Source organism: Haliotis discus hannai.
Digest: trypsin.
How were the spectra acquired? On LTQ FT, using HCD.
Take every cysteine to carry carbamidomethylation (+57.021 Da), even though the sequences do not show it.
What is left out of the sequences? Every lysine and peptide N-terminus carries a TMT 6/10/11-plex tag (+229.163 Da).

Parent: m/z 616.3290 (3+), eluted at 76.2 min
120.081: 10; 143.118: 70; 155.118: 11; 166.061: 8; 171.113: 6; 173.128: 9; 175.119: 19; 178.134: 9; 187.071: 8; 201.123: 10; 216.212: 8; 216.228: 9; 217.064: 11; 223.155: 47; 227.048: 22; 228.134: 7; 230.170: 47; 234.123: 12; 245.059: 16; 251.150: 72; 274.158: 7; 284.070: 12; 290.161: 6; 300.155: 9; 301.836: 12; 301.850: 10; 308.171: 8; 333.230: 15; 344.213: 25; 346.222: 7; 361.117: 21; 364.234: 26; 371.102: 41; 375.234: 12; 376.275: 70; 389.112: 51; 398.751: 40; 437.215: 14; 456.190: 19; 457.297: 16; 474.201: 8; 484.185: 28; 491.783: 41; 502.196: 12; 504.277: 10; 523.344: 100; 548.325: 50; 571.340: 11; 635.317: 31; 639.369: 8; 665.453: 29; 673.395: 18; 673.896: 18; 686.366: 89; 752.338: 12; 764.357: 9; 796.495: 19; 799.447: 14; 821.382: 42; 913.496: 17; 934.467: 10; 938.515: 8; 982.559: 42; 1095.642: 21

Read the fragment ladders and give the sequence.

The precursor m/z of 616.3290 at charge 3+ translates to a neutral mass of 1845.965 Da.

The y series goes from the C-terminus, and its starting value is water plus a proton (19.018):
y1 175.119: +156.101 = R
y3 375.234: +200.115 = possibly L/I + S, or T + V
y4 504.277: +129.043 = E
y5 635.317: +131.040 = M
y6 764.357: +129.040 = E
y7 821.382: +57.025 = G
y8 934.467: +113.085 = L/I
Intact peptide (MH+) less the final y ion: 912.51 = residues not identified by this step

b-ion series, N-terminus onward, starting at 1.007 (a proton):
b1 344.213: +343.206 = N with the terminal +229.16
b2 457.297: +113.084 = L/I
b3 571.340: +114.043 = N
b4 686.366: +115.026 = D
b5 799.447: +113.081 = L/I
b6 913.496: +114.049 = N

These steps get as far as NLNDLNLGEME{200.115}R, leaving the gaps open. L stands for leucine or isoleucine, which have the same mass.

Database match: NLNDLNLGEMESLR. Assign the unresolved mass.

- SL: calculated 200.116, observed 200.115
Total: 1845.946 Da calculated, 1845.965 Da from the precursor.

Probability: 90%
Annotated peaks: 175.119 y1, 230.170 tag ion, 300.155 internal LGE, 344.213 b1, 375.234 y3, 457.297 b2, 504.277 y4, 571.340 b3, 635.317 y5, 686.366 b4, 764.357 y6, 799.447 b5, 821.382 y7, 913.496 b6, 934.467 y8